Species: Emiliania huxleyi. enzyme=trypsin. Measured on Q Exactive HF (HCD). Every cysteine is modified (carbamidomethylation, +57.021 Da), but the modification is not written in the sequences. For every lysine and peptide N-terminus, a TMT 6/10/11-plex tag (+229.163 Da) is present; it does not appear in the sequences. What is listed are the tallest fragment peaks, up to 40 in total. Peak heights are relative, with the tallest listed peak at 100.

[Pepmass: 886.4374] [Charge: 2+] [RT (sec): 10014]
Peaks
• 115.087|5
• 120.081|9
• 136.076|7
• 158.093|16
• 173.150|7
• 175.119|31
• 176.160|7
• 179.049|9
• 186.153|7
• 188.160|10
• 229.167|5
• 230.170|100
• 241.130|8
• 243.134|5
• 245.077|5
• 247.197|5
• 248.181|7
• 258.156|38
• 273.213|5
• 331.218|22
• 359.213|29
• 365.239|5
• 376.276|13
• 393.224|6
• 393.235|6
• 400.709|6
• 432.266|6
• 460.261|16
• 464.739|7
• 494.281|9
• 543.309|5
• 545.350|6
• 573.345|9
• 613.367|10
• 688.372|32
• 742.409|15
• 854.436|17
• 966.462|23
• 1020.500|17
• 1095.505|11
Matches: {"ETIDYDELLEM[Oxidation]R": "confident"}
Theoretical neutral mass: 1770.8549 Da; Mass error: +3.0 ppm; Bond coverage: 7 of 11; From protein: ATP-dependent metalloprotease FtsH (EMIHUDRAFT_427625, R1BZN1); Protein positions: 641-652; Taxon: Emiliania huxleyi; Precursor neutral mass: 1770.860 Da; Order taken from the database: Y5-D6, L8-M11
Assignments:
  175.12 y1+
  359.21 b1+
  460.26 b2+
  573.35 b3+
  688.37 b4+
  966.46 b6+
  1095.51 b7+
  158.09 y1-NH3+
  258.16 y2-CH4SO+
  613.37 y5-CH4SO+
  742.41 y6-CH4SO+
  1020.50 y8-CH4SO+
  331.22 a1+
  432.27 a2+
  545.35 a3+
  854.44 p-CH4SO++
  136.08 immonium Y
  230.17 whole tag